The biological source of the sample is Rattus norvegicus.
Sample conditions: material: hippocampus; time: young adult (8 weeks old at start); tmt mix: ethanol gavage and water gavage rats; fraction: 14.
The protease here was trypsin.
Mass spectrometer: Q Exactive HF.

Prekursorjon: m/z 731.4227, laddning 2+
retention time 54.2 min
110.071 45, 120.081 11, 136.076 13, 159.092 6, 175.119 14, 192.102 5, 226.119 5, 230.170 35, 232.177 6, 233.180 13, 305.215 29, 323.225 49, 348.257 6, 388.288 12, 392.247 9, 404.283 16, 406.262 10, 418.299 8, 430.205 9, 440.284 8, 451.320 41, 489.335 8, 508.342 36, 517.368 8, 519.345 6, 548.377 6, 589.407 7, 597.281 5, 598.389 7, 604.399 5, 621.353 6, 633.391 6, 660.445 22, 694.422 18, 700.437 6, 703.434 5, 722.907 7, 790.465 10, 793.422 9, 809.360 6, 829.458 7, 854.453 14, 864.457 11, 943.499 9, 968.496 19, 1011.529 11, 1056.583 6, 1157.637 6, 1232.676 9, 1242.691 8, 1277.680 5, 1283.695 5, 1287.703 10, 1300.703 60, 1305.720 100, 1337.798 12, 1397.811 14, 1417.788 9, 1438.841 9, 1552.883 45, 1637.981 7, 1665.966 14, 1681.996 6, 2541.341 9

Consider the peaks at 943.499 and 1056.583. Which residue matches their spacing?
The gap is 113.084, which matches leucine or isoleucine (L/I), residue mass 113.084.

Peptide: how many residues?
7 residues long.

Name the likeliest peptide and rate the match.
  (tmtpro)-TLNC(cam)AFK(tmtpro) | confident

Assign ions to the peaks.
451.320 y1
305.215 tag ion
1011.529 b6
864.457 b5
120.081 Imm-F
406.262 b1
793.422 b4
943.499 y5
598.389 y2
829.458 y4
722.907 parent-NH3++
1056.583 y6
519.345 b2
633.391 b3

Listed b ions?
b1, b2, b3, b4, b5 and b6.

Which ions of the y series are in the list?
y1, y2, y4, y5 and y6.